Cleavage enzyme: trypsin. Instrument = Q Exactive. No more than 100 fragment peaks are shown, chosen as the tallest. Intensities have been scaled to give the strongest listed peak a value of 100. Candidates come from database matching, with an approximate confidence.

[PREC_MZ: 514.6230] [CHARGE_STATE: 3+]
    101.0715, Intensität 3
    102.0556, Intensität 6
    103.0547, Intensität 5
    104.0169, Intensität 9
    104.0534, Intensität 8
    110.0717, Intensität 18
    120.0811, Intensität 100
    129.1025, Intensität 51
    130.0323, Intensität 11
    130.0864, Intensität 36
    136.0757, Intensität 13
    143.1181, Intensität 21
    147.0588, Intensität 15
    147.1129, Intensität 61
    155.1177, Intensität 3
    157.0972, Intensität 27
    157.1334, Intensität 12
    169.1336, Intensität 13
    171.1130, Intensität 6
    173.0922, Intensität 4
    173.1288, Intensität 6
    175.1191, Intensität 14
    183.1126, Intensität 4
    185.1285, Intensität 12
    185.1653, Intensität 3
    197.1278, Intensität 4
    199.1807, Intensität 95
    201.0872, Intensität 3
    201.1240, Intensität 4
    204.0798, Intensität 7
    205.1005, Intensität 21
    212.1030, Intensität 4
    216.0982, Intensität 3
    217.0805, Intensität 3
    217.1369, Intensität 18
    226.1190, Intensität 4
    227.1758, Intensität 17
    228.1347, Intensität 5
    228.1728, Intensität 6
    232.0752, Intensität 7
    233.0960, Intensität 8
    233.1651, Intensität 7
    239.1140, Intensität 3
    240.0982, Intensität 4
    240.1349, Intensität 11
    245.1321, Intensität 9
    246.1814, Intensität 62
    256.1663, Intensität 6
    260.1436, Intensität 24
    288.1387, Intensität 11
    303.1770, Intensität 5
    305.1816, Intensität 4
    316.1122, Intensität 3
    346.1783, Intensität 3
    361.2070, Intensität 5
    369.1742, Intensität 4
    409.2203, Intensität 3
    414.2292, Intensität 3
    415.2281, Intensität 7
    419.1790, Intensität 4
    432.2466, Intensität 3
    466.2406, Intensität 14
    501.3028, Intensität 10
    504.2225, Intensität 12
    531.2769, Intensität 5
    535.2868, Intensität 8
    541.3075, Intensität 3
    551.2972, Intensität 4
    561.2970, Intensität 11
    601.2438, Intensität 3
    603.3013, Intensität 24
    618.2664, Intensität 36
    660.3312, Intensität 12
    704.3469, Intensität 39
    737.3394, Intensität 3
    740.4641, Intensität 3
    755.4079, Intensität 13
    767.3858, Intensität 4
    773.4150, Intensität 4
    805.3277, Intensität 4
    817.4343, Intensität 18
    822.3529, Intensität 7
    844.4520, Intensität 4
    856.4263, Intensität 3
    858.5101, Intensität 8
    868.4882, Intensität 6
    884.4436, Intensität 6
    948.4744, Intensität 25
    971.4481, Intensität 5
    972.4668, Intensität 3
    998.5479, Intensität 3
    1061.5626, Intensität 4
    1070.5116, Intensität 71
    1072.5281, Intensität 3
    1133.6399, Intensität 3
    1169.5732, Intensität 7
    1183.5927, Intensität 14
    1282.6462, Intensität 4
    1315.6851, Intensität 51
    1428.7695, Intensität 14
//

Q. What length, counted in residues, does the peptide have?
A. Residues: 14.

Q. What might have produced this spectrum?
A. IIVDRLGVDEADVK (confidence 99%)

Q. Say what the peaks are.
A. 102.0556 [imm(E)], 129.1025 [y1-H2O], 130.0864 [y1-NH3], 147.1129 [y1], 199.1807 [a2], 227.1758 [b2], 228.1728 [y2-H2O], 246.1814 [y2], 316.1122 [int DEA], 361.2070 [y3], 432.2466 [y4], 551.2972 [y10^2], 1315.6851 [y12], 1428.7695 [y13]

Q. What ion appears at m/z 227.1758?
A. The ion observed at m/z 227.1758 is b2. It represents the first 2 residues (II), charge 1+.